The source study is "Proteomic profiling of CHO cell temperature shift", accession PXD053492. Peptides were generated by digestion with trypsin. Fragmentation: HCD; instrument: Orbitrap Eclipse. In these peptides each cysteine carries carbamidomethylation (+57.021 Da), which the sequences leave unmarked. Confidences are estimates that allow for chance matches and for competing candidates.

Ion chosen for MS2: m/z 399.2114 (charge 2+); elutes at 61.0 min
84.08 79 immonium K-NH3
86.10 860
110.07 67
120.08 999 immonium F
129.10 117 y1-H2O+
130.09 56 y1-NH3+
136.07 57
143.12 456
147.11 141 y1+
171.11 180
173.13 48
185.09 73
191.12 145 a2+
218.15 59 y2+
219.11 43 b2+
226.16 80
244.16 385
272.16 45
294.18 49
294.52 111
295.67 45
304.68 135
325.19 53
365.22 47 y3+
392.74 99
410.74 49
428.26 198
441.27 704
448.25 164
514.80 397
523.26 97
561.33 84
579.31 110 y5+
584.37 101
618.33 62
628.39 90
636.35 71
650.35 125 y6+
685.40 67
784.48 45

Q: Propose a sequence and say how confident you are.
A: FADVFAK [high]

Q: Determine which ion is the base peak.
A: It is immonium F at m/z 120.08: the immonium ion of phenylalanine.

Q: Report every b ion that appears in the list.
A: b2.